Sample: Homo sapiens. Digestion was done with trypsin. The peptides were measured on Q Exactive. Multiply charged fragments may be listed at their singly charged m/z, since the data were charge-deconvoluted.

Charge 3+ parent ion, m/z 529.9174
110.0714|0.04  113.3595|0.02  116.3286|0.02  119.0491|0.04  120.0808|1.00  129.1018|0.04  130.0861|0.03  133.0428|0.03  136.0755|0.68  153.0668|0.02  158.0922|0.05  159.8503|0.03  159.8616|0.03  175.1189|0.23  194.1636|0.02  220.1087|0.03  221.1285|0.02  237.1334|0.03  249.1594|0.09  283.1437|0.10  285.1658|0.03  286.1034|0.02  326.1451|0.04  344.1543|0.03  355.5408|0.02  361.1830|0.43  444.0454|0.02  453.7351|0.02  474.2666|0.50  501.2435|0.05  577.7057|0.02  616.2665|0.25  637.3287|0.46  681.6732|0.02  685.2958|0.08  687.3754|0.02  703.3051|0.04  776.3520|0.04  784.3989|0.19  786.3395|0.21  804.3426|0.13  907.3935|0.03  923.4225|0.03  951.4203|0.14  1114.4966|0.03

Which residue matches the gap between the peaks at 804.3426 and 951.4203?
A residue mass of 147.0684, that of phenylalanine (F), matches the observed gap of 147.0777.

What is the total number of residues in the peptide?
It has 13 residues.

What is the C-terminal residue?
R (arginine).

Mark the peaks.
y1 at 175.12, y3 at 361.18, y4 at 474.27, y5 at 637.33, y6 at 784.40, b2 at 285.17, b4 at 501.24, b5 at 616.27, b6 at 703.31, b7 at 804.34, b8 at 951.42, b9 at 1114.50, y1-17 at 158.09, y3-17 at 344.15, b6-18 at 685.30, b7-18 at 786.34, a7 at 776.35, a8 at 923.42, F immonium at 120.08, Y immonium at 136.08

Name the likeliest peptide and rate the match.
1. RQSEDSTFYLGER - secure, 99%

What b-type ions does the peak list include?
b2, b4, b5, b6, b7, b8 and b9.

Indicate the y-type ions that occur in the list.
y1, y3, y4, y5 and y6.